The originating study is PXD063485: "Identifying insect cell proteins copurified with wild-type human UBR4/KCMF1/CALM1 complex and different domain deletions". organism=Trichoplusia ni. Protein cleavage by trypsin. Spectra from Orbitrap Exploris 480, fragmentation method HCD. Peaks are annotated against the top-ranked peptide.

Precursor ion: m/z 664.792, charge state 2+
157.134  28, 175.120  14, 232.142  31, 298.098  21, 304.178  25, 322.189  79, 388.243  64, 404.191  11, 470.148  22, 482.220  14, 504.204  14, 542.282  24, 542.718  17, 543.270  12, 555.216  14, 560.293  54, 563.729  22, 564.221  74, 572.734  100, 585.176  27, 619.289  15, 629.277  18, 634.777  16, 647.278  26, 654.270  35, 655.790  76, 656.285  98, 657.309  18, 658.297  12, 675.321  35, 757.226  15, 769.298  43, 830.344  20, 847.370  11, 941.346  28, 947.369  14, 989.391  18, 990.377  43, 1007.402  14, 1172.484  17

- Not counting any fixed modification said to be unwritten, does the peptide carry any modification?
  Yes: carbamidomethylation on C4.

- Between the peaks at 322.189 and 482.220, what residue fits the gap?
  The observed gap, 160.031, agrees with the residue mass of cysteine (C) with carbamidomethylation, 160.031.

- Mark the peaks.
  175.120	y1 +R
232.142	y2 +G
388.243	y3 +R
560.293	y5 +GD
675.321	y6 +D
847.370	y8 +GD
1007.402	y9 +C[Carbamidomethyl]
504.204	y9^2
572.734	y10^2 +H
629.277	y11^2 +I
322.189	b3 +AIH
482.220	b4 +C[Carbamidomethyl]
654.270	b6 +GD
769.298	b7 +D
941.346	b9 +GD
542.282	y5-H2O
543.270	y5-NH3
657.309	y6-H2O
658.297	y6-NH3
830.344	y8-NH3
989.391	y9-H2O
990.377	y9-NH3
563.729	y10-H2O^2
564.221	y10-NH3^2
304.178	b3-H2O
157.134	a2
655.790	parent-H2O^2
656.285	parent-NH3^2
298.098	int HC[Carbamidomethyl]
470.148	int HC[Carbamidomethyl]GD

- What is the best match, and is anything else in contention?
  * AIHC[Carbamidomethyl]GDDGDRGR 99%

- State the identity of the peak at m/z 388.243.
  The signal at m/z 388.243 corresponds to y3, namely the last 3 residues (RGR), charge 1+.